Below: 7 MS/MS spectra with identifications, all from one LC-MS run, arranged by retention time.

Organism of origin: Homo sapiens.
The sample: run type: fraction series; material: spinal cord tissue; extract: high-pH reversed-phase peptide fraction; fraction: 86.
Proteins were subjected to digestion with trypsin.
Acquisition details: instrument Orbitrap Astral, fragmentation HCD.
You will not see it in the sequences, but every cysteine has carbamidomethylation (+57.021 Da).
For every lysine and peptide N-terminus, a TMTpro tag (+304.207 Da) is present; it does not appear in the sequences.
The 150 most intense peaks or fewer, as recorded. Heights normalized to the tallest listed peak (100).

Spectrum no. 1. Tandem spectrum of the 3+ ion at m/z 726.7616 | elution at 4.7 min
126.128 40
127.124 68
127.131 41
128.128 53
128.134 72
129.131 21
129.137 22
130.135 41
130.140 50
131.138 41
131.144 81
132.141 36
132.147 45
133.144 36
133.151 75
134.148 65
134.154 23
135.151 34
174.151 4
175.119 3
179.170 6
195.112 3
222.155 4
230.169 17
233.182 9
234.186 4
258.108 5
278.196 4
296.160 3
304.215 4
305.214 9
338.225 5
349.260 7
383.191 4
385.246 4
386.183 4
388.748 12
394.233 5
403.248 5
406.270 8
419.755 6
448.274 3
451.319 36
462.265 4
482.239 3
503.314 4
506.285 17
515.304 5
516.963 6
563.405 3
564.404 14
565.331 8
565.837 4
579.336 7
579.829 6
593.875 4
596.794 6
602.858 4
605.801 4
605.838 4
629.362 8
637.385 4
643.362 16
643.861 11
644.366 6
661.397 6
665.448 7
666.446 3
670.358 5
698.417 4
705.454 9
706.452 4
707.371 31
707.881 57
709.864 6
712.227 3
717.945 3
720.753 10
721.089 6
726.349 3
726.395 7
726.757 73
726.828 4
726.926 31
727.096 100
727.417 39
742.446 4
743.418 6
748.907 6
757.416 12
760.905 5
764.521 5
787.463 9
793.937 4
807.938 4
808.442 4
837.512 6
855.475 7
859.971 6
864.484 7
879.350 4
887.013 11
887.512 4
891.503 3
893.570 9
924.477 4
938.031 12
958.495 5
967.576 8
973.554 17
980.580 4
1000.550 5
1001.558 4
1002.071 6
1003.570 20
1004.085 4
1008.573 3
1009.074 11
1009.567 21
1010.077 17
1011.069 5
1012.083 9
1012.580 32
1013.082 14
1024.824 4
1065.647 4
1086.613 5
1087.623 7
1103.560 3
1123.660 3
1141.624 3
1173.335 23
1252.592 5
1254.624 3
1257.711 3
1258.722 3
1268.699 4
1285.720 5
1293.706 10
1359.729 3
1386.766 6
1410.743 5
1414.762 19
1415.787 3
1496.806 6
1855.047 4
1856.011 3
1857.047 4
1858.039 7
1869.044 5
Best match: TLREPGAGAQEVTLK
Reliability: 99%
Not ruled out: n/a
Peaks accounted for: 131.14: reporter, 133.15: reporter, 128.13: reporter, 127.12: reporter, 134.15: reporter, 707.88: b11²⁺, 128.13: reporter, 130.14: reporter, 132.15: reporter, 131.14: reporter, 130.14: reporter, 127.13: reporter, 126.13: reporter, 451.32: y1, 132.14: reporter, 133.14: reporter, 135.15: reporter, 1012.58: b7-NH3, 134.15: reporter, 129.14: reporter, 129.13: reporter, 1414.76: b11, 643.36: b10²⁺, 564.40: y2, 757.42: b12²⁺, 887.01: y14²⁺, 643.86: b10²⁺ 13C, 720.75: p-H2O³⁺, 787.46: b4-NH3, 305.21: cleaved tag, 893.57: y5, 1087.62: b8 13C, 579.34: b9²⁺, 855.48: b14-H2O²⁺, 665.45: y3, 864.48: b14²⁺, 644.37: b10²⁺ 13C2, 721.09: p-H2O³⁺ 13C, 1386.77: a11, 748.91: b12-NH3²⁺, 1496.81: b12-NH3, 743.42: y12-H2O²⁺, 1086.61: b8, 1285.72: b10, 515.30: b7²⁺, 764.52: y4, 394.23: b4-NH3²⁺, 338.23: b3²⁺, 1268.70: b10-NH3, 808.44: b13²⁺ 13C, 807.94: b13²⁺, 887.51: y14²⁺ 13C, 666.45: y3 13C, 482.24: int. PGAGAQ

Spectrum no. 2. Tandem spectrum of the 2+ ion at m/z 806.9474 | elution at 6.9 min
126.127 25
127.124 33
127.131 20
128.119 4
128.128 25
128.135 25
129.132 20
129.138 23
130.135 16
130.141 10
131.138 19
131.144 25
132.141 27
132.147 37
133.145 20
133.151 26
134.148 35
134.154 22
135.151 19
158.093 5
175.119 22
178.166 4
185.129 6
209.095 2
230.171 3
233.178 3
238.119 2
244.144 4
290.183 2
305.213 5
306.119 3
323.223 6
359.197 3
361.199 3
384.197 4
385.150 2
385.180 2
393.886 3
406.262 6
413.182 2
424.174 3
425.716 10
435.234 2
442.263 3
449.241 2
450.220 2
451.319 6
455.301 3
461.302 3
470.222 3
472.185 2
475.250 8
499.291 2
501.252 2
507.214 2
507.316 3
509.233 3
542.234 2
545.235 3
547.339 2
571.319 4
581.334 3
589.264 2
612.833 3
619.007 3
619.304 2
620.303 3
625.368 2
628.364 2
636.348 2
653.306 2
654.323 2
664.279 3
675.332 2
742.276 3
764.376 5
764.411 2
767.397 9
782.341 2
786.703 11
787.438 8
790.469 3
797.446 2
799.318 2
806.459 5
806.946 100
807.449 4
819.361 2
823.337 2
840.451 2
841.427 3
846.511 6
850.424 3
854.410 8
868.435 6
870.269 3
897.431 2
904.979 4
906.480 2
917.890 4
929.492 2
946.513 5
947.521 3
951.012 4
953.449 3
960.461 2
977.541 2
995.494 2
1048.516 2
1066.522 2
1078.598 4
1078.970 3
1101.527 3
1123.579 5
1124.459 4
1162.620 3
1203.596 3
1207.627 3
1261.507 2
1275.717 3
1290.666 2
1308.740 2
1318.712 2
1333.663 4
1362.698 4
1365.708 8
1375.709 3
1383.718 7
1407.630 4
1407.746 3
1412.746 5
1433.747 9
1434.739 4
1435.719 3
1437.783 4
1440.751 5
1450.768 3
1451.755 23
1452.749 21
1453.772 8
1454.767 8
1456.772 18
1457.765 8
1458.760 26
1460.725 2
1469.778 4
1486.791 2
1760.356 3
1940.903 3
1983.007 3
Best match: TETMTVSSLAIR
Reliability: 99%
Not ruled out: n/a
Peaks accounted for: 806.95: p²⁺, 132.15: reporter, 134.15: reporter, 127.12: reporter, 132.14: reporter, 133.15: reporter, 128.13: reporter, 131.14: reporter, 128.14: reporter, 126.13: reporter, 129.14: reporter, 134.15: reporter, 175.12: y1, 127.13: reporter, 129.13: reporter, 133.15: reporter, 131.14: reporter, 135.15: reporter, 130.14: reporter, 130.14: reporter, 767.40: b4, 868.44: b5, 406.26: b1, 846.51: y8, 1123.58: b8-H2O, 305.21: cleaved tag, 158.09: y1-NH3, 1078.60: y10, 807.45: p²⁺ 13C, 455.30: y4-NH3, 507.32: a2, 850.42: b5-H2O, 1207.63: y11, 977.54: y9, 636.35: b3

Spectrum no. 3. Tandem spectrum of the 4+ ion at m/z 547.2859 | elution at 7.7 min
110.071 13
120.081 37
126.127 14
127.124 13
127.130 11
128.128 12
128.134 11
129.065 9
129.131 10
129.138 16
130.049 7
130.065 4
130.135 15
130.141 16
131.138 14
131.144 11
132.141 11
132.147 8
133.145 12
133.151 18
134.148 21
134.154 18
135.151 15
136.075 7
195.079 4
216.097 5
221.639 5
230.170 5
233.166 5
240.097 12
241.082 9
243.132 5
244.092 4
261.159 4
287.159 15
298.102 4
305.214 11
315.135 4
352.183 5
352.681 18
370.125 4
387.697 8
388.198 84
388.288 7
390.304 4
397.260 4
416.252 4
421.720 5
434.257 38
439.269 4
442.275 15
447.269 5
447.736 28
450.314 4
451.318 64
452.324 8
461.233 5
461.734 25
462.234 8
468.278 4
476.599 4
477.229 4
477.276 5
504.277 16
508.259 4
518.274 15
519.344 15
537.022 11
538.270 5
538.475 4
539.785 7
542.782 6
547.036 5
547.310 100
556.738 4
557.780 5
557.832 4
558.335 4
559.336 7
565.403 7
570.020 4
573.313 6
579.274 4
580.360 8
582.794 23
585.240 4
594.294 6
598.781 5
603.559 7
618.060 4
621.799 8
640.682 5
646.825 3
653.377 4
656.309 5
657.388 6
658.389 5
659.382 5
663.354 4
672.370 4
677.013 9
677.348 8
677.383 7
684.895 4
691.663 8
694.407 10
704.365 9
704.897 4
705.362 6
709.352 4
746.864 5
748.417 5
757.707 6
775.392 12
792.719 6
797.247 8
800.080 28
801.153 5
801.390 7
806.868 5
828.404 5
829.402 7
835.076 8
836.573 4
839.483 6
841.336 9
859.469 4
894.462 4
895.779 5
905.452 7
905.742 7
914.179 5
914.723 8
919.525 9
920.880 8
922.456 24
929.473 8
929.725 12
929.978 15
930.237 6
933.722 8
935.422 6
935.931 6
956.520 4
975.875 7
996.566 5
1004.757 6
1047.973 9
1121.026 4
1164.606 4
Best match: HMMAFIEQEANEK
Reliability: 99%
Not ruled out: n/a
Peaks accounted for: 388.20: b4²⁺, 451.32: y1, 120.08: F immonium, 461.73: b5²⁺, 922.46: b5, 582.79: b7²⁺, 134.15: reporter, 352.68: b3²⁺, 134.15: reporter, 133.15: reporter, 130.14: reporter, 129.14: reporter, 518.27: b6²⁺, 287.16: b2²⁺, 130.14: reporter, 135.15: reporter, 442.28: b1, 126.13: reporter, 131.14: reporter, 127.12: reporter, 110.07: H immonium, 133.15: reporter, 775.39: b4, 128.13: reporter, 127.13: reporter, 305.21: cleaved tag, 131.14: reporter, 132.14: reporter, 128.13: reporter, 129.13: reporter, 694.41: y3, 452.32: y1 13C, 132.15: reporter, 462.23: b5²⁺ 13C, 580.36: y2, 677.38: y3-NH3, 573.31: b2, 542.78: p-H2O⁴⁺, 748.42: y4-NH3, 243.13: int. IE, 233.17: int. FI-CO, 221.64: b1²⁺, 746.86: b10²⁺, 216.10: int. NE-CO, 244.09: int. NE, 261.16: int. FI, 894.46: a5, 646.83: b8²⁺

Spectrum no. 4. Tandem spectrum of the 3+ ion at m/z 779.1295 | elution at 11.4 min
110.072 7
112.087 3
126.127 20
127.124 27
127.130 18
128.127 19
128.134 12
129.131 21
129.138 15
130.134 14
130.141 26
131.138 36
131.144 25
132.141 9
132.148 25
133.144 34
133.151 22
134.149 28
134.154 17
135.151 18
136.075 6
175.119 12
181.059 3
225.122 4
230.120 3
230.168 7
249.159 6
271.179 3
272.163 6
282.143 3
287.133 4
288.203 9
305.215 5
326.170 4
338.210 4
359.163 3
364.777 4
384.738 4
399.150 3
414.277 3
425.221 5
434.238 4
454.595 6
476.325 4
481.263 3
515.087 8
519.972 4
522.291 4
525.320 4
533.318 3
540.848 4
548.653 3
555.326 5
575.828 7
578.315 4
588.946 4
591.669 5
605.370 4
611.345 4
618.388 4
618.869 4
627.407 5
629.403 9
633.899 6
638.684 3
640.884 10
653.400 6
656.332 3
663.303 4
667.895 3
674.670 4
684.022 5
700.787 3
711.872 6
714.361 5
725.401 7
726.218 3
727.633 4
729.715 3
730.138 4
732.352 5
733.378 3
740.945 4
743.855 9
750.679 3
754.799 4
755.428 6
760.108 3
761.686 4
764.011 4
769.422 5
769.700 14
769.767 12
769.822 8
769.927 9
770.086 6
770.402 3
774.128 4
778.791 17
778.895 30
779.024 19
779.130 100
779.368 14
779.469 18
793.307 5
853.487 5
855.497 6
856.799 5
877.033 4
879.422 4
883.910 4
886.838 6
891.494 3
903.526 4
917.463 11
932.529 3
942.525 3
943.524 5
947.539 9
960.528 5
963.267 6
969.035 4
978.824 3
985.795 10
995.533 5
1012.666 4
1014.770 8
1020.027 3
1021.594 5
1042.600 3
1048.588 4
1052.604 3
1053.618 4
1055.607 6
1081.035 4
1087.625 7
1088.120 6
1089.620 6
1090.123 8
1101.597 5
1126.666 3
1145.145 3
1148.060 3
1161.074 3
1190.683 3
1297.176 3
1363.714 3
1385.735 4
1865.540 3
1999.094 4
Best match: TKLEEALSPEVLELR
Reliability: 90%
Not ruled out: n/a
Peaks accounted for: 779.13: p³⁺, 131.14: reporter, 133.14: reporter, 134.15: reporter, 127.12: reporter, 130.14: reporter, 131.14: reporter, 132.15: reporter, 133.15: reporter, 129.13: reporter, 126.13: reporter, 128.13: reporter, 127.13: reporter, 135.15: reporter, 779.47: p³⁺ 13C, 134.15: reporter, 129.14: reporter, 130.13: reporter, 128.13: reporter, 175.12: y1, 640.88: b6²⁺, 288.20: y2, 132.14: reporter, 629.40: y5, 855.50: y7, 1055.61: y9, 305.22: cleaved tag, 903.53: b11²⁺, 605.37: b5²⁺, 540.85: b4²⁺, 476.33: b3²⁺, 740.95: b8²⁺, 942.53: y8, 271.18: y2-NH3, 112.09: R-NH3 immonium

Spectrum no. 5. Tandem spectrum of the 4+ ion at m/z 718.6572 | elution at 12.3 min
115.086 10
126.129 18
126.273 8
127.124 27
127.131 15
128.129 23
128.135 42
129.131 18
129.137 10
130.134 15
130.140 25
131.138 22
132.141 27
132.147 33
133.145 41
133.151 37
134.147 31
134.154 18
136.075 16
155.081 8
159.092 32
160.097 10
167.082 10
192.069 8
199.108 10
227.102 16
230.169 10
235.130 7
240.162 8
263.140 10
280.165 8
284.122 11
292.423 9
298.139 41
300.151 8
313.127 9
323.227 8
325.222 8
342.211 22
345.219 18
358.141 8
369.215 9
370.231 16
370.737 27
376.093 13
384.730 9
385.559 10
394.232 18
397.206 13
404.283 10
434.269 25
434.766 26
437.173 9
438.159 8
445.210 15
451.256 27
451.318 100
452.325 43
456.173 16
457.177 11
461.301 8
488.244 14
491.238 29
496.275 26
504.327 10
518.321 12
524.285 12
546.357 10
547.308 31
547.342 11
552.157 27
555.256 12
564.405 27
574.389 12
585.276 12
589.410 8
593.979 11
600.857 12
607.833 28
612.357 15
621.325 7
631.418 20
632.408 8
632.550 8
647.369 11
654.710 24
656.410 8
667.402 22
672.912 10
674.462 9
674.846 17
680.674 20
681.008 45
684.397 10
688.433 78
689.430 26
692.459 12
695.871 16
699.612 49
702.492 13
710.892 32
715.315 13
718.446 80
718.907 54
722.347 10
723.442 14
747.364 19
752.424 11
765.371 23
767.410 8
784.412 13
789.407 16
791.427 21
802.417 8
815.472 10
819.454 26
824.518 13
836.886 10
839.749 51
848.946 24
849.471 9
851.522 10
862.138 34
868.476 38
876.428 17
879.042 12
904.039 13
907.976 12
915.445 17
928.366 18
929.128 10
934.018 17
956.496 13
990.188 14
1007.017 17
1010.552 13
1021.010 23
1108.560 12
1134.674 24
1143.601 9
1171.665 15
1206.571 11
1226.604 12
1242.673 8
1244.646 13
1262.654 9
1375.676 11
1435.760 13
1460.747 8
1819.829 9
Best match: VLNGPEGDGVPEAVVTLNNQIK
Reliability: 90%
Not ruled out: n/a
Peaks accounted for: 451.32: y1, 688.43: b4, 452.33: y1 13C, 128.14: reporter, 133.15: reporter, 133.15: reporter, 132.15: reporter, 134.15: reporter, 132.14: reporter, 564.41: y2, 127.12: reporter, 689.43: b4 13C, 130.14: reporter, 1134.67: y7, 128.13: reporter, 131.14: reporter, 631.42: b3, 126.13: reporter, 129.13: reporter, 134.15: reporter, 130.13: reporter, 127.13: reporter, 692.46: y3, 404.28: b1, 815.47: y12²⁺, 129.14: reporter, 1143.60: b9, 1242.67: b10

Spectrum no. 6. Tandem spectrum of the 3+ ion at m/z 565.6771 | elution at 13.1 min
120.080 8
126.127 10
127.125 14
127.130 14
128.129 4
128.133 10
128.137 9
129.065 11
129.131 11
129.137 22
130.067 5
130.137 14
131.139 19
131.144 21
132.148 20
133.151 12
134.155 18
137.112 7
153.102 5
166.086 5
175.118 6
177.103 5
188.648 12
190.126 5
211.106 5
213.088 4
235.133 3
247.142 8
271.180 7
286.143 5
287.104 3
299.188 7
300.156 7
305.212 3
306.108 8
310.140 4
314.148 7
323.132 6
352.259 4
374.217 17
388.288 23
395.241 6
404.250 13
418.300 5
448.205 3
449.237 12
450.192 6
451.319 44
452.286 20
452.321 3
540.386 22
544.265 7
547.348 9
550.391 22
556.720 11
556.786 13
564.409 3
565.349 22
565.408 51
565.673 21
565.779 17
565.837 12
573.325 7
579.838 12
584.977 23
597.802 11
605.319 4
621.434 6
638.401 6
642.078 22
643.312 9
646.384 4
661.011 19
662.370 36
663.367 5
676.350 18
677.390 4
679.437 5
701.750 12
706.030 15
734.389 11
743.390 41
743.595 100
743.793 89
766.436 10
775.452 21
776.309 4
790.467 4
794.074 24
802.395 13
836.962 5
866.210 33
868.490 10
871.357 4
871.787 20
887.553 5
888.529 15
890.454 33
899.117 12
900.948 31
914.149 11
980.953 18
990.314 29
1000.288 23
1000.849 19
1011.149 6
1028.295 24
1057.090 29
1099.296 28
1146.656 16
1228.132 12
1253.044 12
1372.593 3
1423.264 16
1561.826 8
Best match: LEDILQEVK
Reliability: 90%
Not ruled out: n/a
Peaks accounted for: 451.32: y1, 662.37: b3, 550.39: y2, 129.14: reporter, 131.14: reporter, 775.45: b4, 452.29: y5-NH3²⁺, 132.15: reporter, 131.14: reporter, 134.16: reporter, 888.53: b5, 127.13: reporter, 130.14: reporter, 127.13: reporter, 404.25: y4²⁺, 133.15: reporter, 129.13: reporter, 128.13: reporter, 126.13: reporter, 547.35: b2, 128.14: reporter, 395.24: y4-H2O²⁺, 679.44: y3, 418.30: b1, 128.13: reporter, 790.47: y4-NH3, 452.32: y1 13C

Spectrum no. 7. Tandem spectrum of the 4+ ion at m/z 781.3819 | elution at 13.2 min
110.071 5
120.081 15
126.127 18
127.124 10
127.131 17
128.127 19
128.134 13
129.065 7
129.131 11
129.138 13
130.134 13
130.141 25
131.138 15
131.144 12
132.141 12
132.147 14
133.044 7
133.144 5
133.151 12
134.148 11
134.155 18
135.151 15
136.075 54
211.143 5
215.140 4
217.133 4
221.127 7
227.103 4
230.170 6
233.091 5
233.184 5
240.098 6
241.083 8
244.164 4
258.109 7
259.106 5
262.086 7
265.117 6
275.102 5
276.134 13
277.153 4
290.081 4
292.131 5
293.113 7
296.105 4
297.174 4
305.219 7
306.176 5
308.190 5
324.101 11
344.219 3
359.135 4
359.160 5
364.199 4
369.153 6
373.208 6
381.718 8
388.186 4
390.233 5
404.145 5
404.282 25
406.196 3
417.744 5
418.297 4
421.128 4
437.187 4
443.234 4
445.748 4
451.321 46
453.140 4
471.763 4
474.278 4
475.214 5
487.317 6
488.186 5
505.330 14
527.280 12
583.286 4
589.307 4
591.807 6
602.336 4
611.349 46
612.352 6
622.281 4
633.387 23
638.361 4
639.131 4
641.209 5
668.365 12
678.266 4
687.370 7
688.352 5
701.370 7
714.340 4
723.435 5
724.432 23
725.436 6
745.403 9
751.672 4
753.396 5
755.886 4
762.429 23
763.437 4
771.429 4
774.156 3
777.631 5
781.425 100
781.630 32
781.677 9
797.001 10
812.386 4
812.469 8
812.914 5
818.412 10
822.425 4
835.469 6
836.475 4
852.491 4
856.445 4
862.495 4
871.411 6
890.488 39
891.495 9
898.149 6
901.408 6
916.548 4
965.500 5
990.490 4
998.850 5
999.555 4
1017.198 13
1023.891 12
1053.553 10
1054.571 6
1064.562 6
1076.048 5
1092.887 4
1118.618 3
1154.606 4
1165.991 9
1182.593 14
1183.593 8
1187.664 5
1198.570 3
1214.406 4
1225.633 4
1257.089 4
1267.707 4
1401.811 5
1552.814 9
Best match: VTQEQYELYCEMGSTFQLCK
Reliability: 99%
Not ruled out: n/a
Peaks accounted for: 136.08: Y immonium, 451.32: y1, 611.35: y2, 890.49: b5, 130.14: reporter, 404.28: b1, 724.43: y3, 633.39: b3, 762.43: b4, 128.13: reporter, 126.13: reporter, 134.16: reporter, 127.13: reporter, 135.15: reporter, 131.14: reporter, 120.08: F immonium, 505.33: b2, 132.15: reporter, 1182.59: b7, 130.13: reporter, 276.13: int. FQ, 129.14: reporter, 128.13: reporter, 133.15: reporter, 131.14: reporter, 132.14: reporter, 324.10: int. YC, 134.15: reporter, 129.13: reporter, 127.12: reporter, 1053.55: b6, 745.40: b4-NH3, 891.50: b5 13C, 1183.59: b7 13C, 133.04: C(cam) immonium, 262.09: int. CE-CO, 258.11: int. QE, 293.11: int. YE, 487.32: b2-H2O, 240.10: int. QE-H2O, 265.12: int. YE-CO, 725.44: y3 13C, 612.35: y2 13C, 835.47: y4-NH3, 292.13: int. QY, 306.18: y2²⁺, 275.10: int. YE-H2O, 133.14: reporter, 688.35: y9²⁺, 852.49: y4, 290.08: int. CE, 763.44: b4 13C, 453.14: int. YCE, 1154.61: a7, 296.11: int. YC-CO, 862.50: a5, 836.48: y4-NH3 13C, 437.19: int. LYC, 277.15: int. LY, 388.19: int. YEL-H2O, 999.56: y5, 406.20: int. YEL